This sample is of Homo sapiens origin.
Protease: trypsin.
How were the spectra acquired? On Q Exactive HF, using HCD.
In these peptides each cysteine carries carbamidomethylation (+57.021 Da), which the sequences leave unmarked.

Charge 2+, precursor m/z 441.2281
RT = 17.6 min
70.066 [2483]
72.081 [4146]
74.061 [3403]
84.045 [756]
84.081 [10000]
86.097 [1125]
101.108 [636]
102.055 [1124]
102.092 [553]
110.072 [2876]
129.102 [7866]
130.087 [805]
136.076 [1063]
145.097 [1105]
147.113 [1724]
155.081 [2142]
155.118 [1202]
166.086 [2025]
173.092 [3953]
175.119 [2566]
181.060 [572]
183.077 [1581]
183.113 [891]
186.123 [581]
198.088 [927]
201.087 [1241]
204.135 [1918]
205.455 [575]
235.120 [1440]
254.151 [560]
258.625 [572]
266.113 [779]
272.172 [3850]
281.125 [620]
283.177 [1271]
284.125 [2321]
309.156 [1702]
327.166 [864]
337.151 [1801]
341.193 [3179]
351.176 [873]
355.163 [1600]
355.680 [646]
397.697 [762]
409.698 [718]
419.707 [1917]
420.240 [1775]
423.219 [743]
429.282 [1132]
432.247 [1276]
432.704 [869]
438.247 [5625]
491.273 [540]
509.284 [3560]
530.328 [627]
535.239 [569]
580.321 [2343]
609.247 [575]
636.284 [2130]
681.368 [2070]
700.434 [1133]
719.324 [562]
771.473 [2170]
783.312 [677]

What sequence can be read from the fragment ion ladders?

The precursor ion at m/z 441.2281 carries charge 2+, so its neutral mass is 880.442 Da.

We read the y series from the C-terminus, starting from water plus a proton (19.018):
y1 147.113: +128.095 = K
y2 204.135: +57.022 = G
y3 341.193: +137.058 = H
y4 438.247: +97.054 = P
y5 509.284: +71.037 = A
y6 580.321: +71.037 = A
y7 681.368: +101.047 = T
MH+ exceeds the last y ion by 200.08, corresponding to perhaps A + E (order unknown)

These steps get as far as {200.08}TAAPHGK, leaving the gaps open.

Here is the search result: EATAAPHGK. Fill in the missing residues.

200.08 = EA (calculated 200.080)
Total: 880.440 Da calculated, 880.442 Da from the precursor.

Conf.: near certain, 99%
Labelled peaks:
84.081,imm(K-NH3)
129.102,y1-H2O
438.247,y4
173.092,a2
509.284,y5
74.061,imm(T)
341.193,y3
110.072,imm(H)
70.066,imm(P)
580.321,y6
284.125,b3-H2O
681.368,y7
204.135,y2
147.113,y1
355.163,b4-H2O
183.077,b2-H2O
201.087,b2
102.055,a1
130.087,y1-NH3
84.045,imm(E-H2O)
101.108,imm(K)
186.123,y2-H2O